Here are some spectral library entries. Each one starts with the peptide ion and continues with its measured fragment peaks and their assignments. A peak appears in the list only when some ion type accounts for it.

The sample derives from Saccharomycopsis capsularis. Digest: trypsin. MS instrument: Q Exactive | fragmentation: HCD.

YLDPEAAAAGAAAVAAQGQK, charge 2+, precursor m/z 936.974
129.10, 12 "y1-H2O" | 136.08, 100 "immonium Y" |
143.08, 12 "internal AA" | 147.11, 21 "y1" |
199.11, 32 "internal PE-CO" | 200.10, 14 "internal AQ" |
213.09, 16 "internal DP" | 227.10, 70 "internal PE" |
242.15, 12 "internal AAV" | 249.16, 51 "a2" |
258.15, 11 "y2-NH3" | 275.17, 10 "y2" |
277.15, 22 "b2" | 298.14, 85 "internal PEA" |
332.19, 29 "y3" | 342.13, 28 "internal DPE" |
369.18, 52 "internal PEAA" | 392.18, 31 "b3" |
413.16, 17 "internal DPEA" | 440.21, 23 "internal PEAAA" |
460.25, 13 "y4" | 511.25, 15 "internal PEAAAA" |
531.29, 44 "y5" | 602.32, 38 "y6" |
689.31, 16 "b6" | 701.39, 36 "y7" |
741.38, 15 "y17(2+)" | 760.34, 15 "b7" |
772.42, 25 "y8" | 843.47, 42 "y9" |
914.49, 22 "y10" | 971.52, 76 "y11" |
1113.58, 36 "y13" | 1255.66, 12 "y15"
Assignment confidence: very high